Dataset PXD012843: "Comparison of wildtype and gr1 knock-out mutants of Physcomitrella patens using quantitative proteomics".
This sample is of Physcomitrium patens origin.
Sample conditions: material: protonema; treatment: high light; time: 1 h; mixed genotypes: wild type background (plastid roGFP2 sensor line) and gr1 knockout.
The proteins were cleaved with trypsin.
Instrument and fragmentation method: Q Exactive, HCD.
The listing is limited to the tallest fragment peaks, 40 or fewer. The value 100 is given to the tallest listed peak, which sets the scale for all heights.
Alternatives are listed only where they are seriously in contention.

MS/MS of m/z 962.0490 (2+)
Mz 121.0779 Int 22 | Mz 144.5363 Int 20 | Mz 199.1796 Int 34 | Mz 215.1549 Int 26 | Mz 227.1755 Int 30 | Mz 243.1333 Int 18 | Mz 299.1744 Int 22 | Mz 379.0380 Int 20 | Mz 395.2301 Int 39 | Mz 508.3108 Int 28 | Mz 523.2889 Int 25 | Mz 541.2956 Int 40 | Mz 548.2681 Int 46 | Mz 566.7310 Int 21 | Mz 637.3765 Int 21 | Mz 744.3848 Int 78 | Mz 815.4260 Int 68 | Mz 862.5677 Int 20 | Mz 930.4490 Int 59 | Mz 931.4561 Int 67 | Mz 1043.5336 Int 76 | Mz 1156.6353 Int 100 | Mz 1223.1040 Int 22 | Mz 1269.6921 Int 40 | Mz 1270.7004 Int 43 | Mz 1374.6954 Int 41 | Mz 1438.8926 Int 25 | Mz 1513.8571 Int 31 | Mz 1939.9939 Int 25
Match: LLEQGLLLLDAPVSGGAEK
Assignment confidence: 99%
Modifications: none
Chemical formula: C86H147N21O28
Precursor error: +5.7 ppm
Intensity explained: 65%
Bond coverage: 9 of 18
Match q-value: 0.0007
Measured neutral mass: 1922.083 Da
Fragment assignments:
- 199.1796: a2
- 227.1755: b2
- 243.1333: int LE
- 523.2889: b5-H2O
- 541.2956: b5
- 548.2681: y6
- 744.3848: y8
- 815.4260: y9
- 930.4490: y10
- 931.4561: y10 M+1
- 1043.5336: y11
- 1156.6353: y12
- 1269.6921: y13
- 1270.7004: y13 M+1